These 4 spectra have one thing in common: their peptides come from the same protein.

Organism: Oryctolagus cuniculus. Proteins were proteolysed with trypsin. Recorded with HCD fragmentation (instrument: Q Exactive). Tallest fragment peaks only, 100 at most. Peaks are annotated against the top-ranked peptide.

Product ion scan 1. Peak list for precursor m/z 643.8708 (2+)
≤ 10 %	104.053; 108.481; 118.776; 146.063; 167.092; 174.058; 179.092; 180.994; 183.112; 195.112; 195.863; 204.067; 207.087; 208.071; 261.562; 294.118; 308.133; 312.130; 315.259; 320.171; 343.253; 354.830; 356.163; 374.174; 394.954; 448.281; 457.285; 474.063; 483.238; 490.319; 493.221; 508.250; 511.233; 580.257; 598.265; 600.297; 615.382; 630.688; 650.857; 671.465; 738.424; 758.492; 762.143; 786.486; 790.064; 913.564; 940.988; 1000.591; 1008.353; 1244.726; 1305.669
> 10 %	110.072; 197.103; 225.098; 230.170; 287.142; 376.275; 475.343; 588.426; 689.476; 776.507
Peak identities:
- y1 +K[+229.1629], 376.275
- y2 +V, 475.343
- y3 +L, 588.426
- y4 +T, 689.476
- y5 +S, 776.507
- y6 +H, 913.564
- y6²⁺, 457.285
- y7 +S, 1000.591
- b1 +[+42.0106]-M, 174.058
- b2 +L, 287.142
- b3 +S, 374.174
- b4 +H, 511.233
- b5 +S, 598.265
- y4-H2O, 671.465
- y5-H2O, 758.492
- y6-H2O²⁺, 448.281
- b3-H2O, 356.163
- b4-H2O, 493.221
- b5-H2O, 580.257
- a1, 146.063
- a4, 483.238
- int SH-CO, 197.103
- int SH-H2O, 207.087
- int SH, 225.098
- int SHS-H2O, 294.118
- int SHS, 312.130
- M immonium, 104.053
- H immonium, 110.072
- cleaved tag, 230.170
Call: [+42.0106]-MLSHSTLVK[+229.1629]
Estimated probability: 99%

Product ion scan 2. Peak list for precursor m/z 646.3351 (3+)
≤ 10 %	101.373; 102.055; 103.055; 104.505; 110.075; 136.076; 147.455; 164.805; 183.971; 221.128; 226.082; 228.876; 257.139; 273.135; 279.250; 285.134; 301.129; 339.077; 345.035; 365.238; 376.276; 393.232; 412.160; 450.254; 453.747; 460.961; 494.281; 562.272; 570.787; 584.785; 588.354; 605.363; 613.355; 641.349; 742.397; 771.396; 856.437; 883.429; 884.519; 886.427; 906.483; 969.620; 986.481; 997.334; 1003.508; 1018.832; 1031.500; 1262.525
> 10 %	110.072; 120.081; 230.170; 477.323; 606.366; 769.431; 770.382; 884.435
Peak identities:
- y1 +K[+229.1629], 376.276
- y2 +T, 477.323
- y3 +E, 606.366
- y4 +Y, 769.431
- y5 +H, 906.483
- y5²⁺, 453.747
- b1 +[+229.1629]-Y, 393.232
- b2 +T, 494.281
- b3 +F, 641.349
- b5 +EN, 884.435
- b6 +F, 1031.500
- b7²⁺ +H, 584.785
- y3-H2O, 588.354
- a1, 365.238
- a3, 613.355
- a5, 856.437
- a6, 1003.508
- int FH-CO, 257.139
- int HY-CO, 273.135
- int FH, 285.134
- int HY, 301.129
- E immonium, 102.055
- H immonium, 110.072
- F immonium, 120.081
- Y immonium, 136.076
- cleaved tag, 230.170
Call: [+229.1629]-YTFENFHYETK[+229.1629]
Estimated probability: 99%

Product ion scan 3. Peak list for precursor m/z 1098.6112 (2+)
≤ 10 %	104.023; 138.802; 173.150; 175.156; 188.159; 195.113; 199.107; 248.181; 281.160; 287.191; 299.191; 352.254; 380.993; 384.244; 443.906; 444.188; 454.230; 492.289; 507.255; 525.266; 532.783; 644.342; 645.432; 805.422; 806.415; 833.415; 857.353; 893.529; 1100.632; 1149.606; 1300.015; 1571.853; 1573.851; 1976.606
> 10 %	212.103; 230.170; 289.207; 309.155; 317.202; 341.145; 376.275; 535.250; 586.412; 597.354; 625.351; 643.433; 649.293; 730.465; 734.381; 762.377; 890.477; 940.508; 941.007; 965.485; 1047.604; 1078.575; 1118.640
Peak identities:
- y1 +K[+229.1629], 376.275
- y3 +PL, 586.412
- y4 +G, 643.433
- y5 +S, 730.465
- y6 +Y, 893.529
- y8 +PG, 1047.604
- y9 +A, 1118.640
- y13, 1571.853
- y16²⁺ +PPN, 940.508
- b1 +[+229.1629]-S, 317.202
- b4 +PPN, 625.351
- b7 +PEN, 965.485
- b8 +I, 1078.575
- b9 +A, 1149.606
- y9-H2O, 1100.632
- a1, 289.207
- a4, 597.354
- int PP, 195.113
- int PN, 212.103
- int PPN, 309.155
- int NPE, 341.145
- int PENI, 454.230
- int PENIA, 525.266
- int PPNPE, 535.250
- int PPNPEN, 649.293
- cleaved tag, 230.170
- y16²⁺ isotope, 941.007
Call: [+229.1629]-SPPNPENIAPGYSGPLK[+229.1629]
Estimated probability: 99%

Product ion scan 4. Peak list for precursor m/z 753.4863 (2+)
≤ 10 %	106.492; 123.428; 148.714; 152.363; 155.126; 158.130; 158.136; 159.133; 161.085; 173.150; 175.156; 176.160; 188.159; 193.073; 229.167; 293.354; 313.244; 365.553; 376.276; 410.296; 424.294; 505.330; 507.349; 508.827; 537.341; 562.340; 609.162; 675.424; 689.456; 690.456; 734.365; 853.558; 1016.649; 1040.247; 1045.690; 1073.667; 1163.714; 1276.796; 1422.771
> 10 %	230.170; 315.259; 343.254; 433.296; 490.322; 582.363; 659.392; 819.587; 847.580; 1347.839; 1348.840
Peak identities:
- y1 +K[+229.1629], 376.276
- y2 +G, 433.296
- y3 +E, 562.340
- y4 +P, 659.392
- y5 +K[+229.1629], 1016.649
- y5²⁺, 508.827
- y6 +F, 1163.714
- y6²⁺, 582.363
- b1 +[+229.1629]-L, 343.254
- b2 +F, 490.322
- b3 +K[+229.1629], 847.580
- b5 +PE, 1073.667
- b5²⁺, 537.341
- a1, 315.259
- a3, 819.587
- int FK[+229.1629], 505.330
- cleaved tag, 230.170
Call: [+229.1629]-LFK[+229.1629]PEGK[+229.1629]
Estimated probability: 99%

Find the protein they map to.
Myozenin 2 (MYOZ2, A0A5F9C8L8).

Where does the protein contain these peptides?
MLSHSTLVK (8-16), YTFENFHYETK (75-85), SPPNPENIAPGYSGPLK (134-150), LFKPEGK (188-194).

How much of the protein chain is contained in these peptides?
44 of 282 amino acid residues (16%).